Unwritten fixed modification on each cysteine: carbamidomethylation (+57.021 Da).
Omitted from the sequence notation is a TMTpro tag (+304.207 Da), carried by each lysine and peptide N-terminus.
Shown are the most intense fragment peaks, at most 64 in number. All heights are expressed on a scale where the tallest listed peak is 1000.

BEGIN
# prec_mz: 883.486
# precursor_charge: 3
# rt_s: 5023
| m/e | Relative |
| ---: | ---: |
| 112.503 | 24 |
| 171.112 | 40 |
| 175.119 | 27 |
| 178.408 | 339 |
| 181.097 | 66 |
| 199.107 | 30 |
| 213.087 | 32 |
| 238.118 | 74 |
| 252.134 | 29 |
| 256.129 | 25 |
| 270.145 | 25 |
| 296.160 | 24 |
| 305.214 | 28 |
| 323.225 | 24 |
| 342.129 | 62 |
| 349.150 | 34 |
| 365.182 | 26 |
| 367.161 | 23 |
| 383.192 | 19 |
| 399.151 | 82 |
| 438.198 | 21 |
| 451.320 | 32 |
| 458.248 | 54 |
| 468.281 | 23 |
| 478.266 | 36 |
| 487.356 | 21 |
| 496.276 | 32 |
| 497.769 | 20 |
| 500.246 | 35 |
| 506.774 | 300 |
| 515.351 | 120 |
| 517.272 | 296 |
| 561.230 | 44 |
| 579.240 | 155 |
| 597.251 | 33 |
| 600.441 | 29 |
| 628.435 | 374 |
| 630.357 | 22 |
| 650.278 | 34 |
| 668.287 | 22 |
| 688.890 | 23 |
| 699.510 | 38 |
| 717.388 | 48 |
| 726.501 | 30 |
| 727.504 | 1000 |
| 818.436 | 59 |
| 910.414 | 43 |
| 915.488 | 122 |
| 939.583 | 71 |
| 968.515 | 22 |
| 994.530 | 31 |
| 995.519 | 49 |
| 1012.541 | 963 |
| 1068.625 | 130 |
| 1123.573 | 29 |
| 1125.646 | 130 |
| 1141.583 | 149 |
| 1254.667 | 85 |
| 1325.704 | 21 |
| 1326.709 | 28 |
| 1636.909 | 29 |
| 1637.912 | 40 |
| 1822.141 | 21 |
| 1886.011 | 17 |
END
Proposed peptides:
  PLLVPDEGPTALEPPTSIPSASR (0.99)
Formula: C112[13C]7H195N27[15N]2O38
Calculated mass: 2647.4393 Da
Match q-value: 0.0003
Protein: Sickle tail protein homolog (KIAA1217, Q5T5P2)
Interpreted peaks:
ion	m/z
b4	727.50
y10	1012.54
b3	628.44
y10²⁺	506.77
y5	517.27
y11	1141.58
b8	1125.65
b7	1068.63
y9	915.49
b2	515.35
y12	1254.67
internal PDEG	399.15
internal GPT-H2O	238.12
b6	939.58
internal PT-H2O	181.10
internal PDE	342.13
y8	818.44
y9²⁺	458.25
y10-NH3	995.52
y7	717.39
b13+i	1637.91
internal PT-CO	171.11
a4	699.51
y5-NH3	500.25
internal PDEGPT	597.25
internal PPTSI	496.28
internal PD	213.09
y10-H2O	994.53
internal PT	199.11
b13	1636.91
a3	600.44
internal PTA-H2O	252.13
y11-H2O	1123.57
cleaved tag	305.21
y13+i	1326.71
y1	175.12
internal GPT	256.13
internal PTA	270.15
internal PPT	296.16
y6	630.36
y13	1325.70
a2	487.36
y10-H2O²⁺	497.77
internal PPTS	383.19

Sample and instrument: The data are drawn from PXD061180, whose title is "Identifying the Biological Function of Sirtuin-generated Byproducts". This sample is of Homo sapiens origin. Digest: trypsin. Fragmentation by HCD; spectra measured on Orbitrap Fusion Lumos.